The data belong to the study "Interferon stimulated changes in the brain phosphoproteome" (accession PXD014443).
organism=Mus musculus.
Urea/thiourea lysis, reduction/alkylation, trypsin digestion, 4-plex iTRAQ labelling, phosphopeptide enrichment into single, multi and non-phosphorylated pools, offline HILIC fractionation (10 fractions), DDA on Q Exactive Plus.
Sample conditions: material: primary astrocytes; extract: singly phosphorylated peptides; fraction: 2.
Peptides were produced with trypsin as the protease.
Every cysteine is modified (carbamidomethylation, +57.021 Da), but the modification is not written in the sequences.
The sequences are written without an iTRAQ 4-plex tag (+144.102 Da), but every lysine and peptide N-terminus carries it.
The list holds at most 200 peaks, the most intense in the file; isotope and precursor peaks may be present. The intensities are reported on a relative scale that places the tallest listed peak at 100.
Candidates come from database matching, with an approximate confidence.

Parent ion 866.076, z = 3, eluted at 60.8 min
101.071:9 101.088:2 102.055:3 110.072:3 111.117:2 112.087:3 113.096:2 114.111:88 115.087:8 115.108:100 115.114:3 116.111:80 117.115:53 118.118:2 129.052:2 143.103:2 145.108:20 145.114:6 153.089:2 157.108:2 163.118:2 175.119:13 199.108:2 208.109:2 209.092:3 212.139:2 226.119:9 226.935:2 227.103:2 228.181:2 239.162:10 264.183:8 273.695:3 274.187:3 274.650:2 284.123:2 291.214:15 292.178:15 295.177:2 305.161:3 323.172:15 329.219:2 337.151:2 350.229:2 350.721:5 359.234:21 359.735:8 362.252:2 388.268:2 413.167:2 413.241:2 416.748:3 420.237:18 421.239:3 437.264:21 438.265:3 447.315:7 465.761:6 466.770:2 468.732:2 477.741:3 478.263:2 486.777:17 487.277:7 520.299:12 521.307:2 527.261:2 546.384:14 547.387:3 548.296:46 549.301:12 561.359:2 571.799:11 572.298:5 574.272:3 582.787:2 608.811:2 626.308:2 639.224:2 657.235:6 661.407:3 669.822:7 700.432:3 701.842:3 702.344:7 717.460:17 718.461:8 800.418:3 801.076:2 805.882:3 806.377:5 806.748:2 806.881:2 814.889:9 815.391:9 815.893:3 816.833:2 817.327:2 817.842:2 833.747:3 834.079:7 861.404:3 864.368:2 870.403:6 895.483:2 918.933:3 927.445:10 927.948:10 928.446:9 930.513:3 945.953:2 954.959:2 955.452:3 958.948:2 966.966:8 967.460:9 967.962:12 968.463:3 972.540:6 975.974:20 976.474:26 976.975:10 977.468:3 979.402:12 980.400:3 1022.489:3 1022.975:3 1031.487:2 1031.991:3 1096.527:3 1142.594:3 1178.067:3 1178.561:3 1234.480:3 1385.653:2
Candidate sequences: {"FQQPPQPEGEEDAS(ph)DGGRKR": "99%"}
Modifications: phosphorylation on S14; Formula: C100[13C]6H167N32[15N]2O40P; Intensity explained: 68%; Cleavages seen: 7 of 19; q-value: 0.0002; Protein match: RNA cytosine C(5)-methyltransferase NSUN2 (Nsun2, Q1HFZ0); Protein positions: 10-29; Species: Mus musculus; Precursor neutral mass: 2595.206 Da
Matched peaks: reporter ion = 115.108; reporter ion = 114.111; reporter ion = 116.111; reporter ion = 117.115; b3 = 548.296; y17-98^2+ iso1 = 976.474; y5^2+ = 359.234; y17-98^2+ = 975.974; intact tag = 145.108; b2 = 420.237; y8-98^2+ = 486.777; y5 = 717.460; b1 = 292.178; internal QPP = 323.172; y1 = 175.119; b3 iso1 = 549.301; a3 = 520.299; y16-98^2+ = 927.445; y16-98^2+ iso1 = 927.948; y17-98^2+ iso2 = 976.975; y14-98^2+ iso1 = 815.391; y14-98^2+ = 814.889; immonium Q = 101.071; y16-98^2+ iso2 = 928.446; y5 iso1 = 718.461; y5^2+ iso1 = 359.735; a1 = 264.183; y8-98^2+ iso1 = 487.277; y2 = 447.315; internal PEGEED = 657.235; y8-98 = 972.540; y5-17^2+ = 350.721; b2 iso1 = 421.239; y12-98^2+ = 701.842; y5-17 = 700.432; y14-98^2+ iso2 = 815.893; immonium R-17 = 112.087; reporter ion = 115.114; immonium E = 102.055; y6^2+ = 416.748; a3 iso1 = 521.307; y10-98^2+ = 608.811; internal PEG = 284.123; y1-18 = 157.108; internal PEGE = 413.167; reporter ion iso1 = 118.118